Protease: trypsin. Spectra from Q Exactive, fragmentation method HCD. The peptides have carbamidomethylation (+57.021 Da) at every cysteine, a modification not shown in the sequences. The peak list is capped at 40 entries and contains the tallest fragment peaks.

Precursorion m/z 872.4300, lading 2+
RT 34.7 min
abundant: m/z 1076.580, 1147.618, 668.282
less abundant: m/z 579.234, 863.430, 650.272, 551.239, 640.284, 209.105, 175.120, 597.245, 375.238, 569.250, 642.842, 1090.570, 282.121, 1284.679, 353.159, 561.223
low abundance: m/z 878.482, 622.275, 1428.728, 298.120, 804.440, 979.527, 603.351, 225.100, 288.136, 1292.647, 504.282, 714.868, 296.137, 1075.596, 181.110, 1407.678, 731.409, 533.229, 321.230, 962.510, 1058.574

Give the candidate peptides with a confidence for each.
EWGSHAPTFQVQ(+0.98)SIR - confident, 99%

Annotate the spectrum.
175.120,y1
181.110,int(HA-CO)
209.105,int(HA)
225.100,int(SH)
282.121,int(GSH)
288.136,a2
296.137,int(SHA)
298.120,b2-H2O
353.159,int(GSHA)
375.238,y3
504.282,y4
569.250,a5
579.234,b5-H2O
597.245,b5
603.351,y5
640.284,a6
642.842,y11²⁺
650.272,b6-H2O
668.282,b6
714.868,y13²⁺
731.409,y6
863.430,prec-H2O²⁺
878.482,y7
979.527,y8
1058.574,y9-H2O
1076.580,y9
1147.618,y10
1284.679,y11
1428.728,y13

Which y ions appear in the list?
y1, y3, y4, y5, y6, y7, y8, y9, y10, y11 and y13.